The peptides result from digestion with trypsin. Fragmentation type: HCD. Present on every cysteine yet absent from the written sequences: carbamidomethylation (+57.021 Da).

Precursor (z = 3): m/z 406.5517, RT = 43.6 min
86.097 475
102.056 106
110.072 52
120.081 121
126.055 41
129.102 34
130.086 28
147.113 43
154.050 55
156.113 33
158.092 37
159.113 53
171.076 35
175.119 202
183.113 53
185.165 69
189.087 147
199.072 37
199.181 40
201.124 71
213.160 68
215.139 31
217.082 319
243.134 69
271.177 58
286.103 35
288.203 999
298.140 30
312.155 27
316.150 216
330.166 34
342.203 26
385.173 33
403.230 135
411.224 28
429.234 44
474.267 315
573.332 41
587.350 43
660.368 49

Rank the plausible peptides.
SEVLESVADIR (0.99)

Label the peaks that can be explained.
288.203 y(2) | 86.097 imm. L/I | 217.082 b(2) | 474.267 y(4) | 316.150 b(3) | 175.119 y(1) | 189.087 a(2) | 403.230 y(3) | 102.056 imm. E | 243.134 int. LE | 185.165 int. VL-CO | 213.160 int. VL | 271.177 y(2)-NH3 | 660.368 y(6) | 429.234 b(4) | 573.332 y(5) | 199.072 b(2)-H2O | 158.092 y(1)-NH3 | 330.166 int. LES | 215.139 int. LE-CO | 298.140 b(3)-H2O | 411.224 b(4)-H2O | 312.155 int. LES-H2O | 342.203 int. EVL

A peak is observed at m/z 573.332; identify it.
That's y(5) at m/z 573.332, in other words the last 5 residues (VADIR), charge 1+.

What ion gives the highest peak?
Ion: y(2). m/z: 288.203. Corresponds to the last 2 residues (IR), charge 1+.

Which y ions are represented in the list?
y1, y2, y3, y4, y5 and y6.